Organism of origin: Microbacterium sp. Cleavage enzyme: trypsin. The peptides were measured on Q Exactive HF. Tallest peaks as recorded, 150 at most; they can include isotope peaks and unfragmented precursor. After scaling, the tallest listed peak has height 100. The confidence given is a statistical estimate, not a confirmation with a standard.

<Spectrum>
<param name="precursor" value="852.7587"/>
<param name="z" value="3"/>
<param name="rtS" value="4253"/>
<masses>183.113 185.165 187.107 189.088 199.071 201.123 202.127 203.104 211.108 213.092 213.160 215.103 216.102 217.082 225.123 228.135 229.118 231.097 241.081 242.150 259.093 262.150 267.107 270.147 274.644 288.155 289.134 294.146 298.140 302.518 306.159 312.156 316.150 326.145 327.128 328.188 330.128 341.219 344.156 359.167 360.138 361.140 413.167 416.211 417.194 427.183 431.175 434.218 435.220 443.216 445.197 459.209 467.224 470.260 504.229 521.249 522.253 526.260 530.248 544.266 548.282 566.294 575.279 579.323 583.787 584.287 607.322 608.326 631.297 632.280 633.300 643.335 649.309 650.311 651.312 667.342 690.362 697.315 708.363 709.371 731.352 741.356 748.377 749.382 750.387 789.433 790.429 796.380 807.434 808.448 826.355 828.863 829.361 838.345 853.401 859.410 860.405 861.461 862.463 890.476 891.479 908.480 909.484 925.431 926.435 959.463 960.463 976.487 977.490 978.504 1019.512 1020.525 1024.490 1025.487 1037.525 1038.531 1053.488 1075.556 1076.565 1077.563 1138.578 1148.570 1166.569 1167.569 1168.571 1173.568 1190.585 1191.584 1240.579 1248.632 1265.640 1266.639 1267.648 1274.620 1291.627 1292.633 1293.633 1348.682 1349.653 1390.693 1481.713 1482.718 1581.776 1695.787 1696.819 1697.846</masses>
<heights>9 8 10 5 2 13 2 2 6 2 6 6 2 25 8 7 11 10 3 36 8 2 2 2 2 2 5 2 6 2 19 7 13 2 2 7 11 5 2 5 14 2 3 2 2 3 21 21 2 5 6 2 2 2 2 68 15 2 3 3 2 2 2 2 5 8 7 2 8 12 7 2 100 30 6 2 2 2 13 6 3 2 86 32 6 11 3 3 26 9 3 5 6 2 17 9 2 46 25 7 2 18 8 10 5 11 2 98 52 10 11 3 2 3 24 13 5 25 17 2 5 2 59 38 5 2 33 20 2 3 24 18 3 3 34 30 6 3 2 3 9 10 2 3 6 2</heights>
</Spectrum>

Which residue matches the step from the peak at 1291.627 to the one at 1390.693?
The spacing of 99.066 matches valine (V), whose residue mass is 99.068.

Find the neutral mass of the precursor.
First m/z − 1.00728, then × 3: 2555.254 Da.

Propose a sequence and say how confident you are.
1. IQVEHTVTEEVTDVDLVQSQMR	99%

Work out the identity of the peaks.
306.16 (y(2)); 434.22 (y(3)); 521.25 (y(4)); 649.31 (y(5)); 748.38 (y(6)); 861.46 (y(7)); 976.49 (y(8)); 1075.56 (y(9)); 1190.59 (y(10)); 1291.63 (y(11)); 1390.69 (y(12)); 242.15 (b(2)); 341.22 (b(3)); 470.26 (b(4)); 607.32 (b(5)); 708.36 (b(6)); 807.43 (b(7)); 908.48 (b(8)); 1037.53 (b(9)); 1166.57 (b(10)); 583.79 (b(10)^2); 1265.64 (b(11)); 1481.71 (b(13)); 741.36 (b(13)^2); 289.13 (y(2)-NH3); 416.21 (y(3)-H2O); 417.19 (y(3)-NH3); 631.30 (y(5)-H2O); 632.28 (y(5)-NH3); 316.15 (y(5)-H2O^2); 731.35 (y(6)-NH3); 959.46 (y(8)-NH3); 225.12 (b(2)-NH3); 690.36 (b(6)-H2O); 890.48 (b(8)-H2O); 1019.51 (b(9)-H2O); 575.28 (b(10)-NH3^2); 1348.68 (b(12)-H2O); 1349.65 (b(12)-NH3); 579.32 (a(5)); 1138.58 (a(10)); 183.11 (int(TV-H2O)); 185.17 (int(LV-CO)); 187.11 (int(DV-CO)); 189.09 (int(TD-CO)); 199.07 (int(TD-H2O)); 201.12 (int(TV)); 203.10 (int(TE-CO)); 211.11 (int(VE-H2O)); 213.16 (int(LV)); 215.10 (int(DV)); 217.08 (int(TD)); 228.14 (int(QV)); 229.12 (int(VE)); 231.10 (int(TE)); 241.08 (int(EE-H2O)); 259.09 (int(EE)); 267.11 (int(EH)); 326.15 (int(QSQ-H2O)); 328.19 (int(VDL)); 330.13 (int(DVD)); 344.16 (int(QSQ)); 360.14 (int(TEE)); 431.18 (int(TDVD)); 443.22 (int(DVDL)); 459.21 (int(VTEE)); 467.22 (int(VEHT)); 202.13 (int(TV) M+1); 361.14 (int(TEE) M+1); 435.22 (y(3) M+1); 522.25 (y(4) M+1); 608.33 (b(5) M+1); 650.31 (y(5) M+1); 651.31 (y(5) M+2); 709.37 (b(6) M+1); 749.38 (y(6) M+1); 750.39 (y(6) M+2); 862.46 (y(7) M+1); 891.48 (b(8)-H2O M+1); 909.48 (b(8) M+1); 960.46 (y(8)-NH3 M+1); 977.49 (y(8) M+1); 1038.53 (b(9) M+1); 1076.57 (y(9) M+1); 1077.56 (y(9) M+2); 1167.57 (b(10) M+1); 1168.57 (b(10) M+2); 1191.58 (y(10) M+1); 1266.64 (b(11) M+1); 1267.65 (b(11) M+2); 1292.63 (y(11) M+1); 1293.63 (y(11) M+2); 1482.72 (b(13) M+1)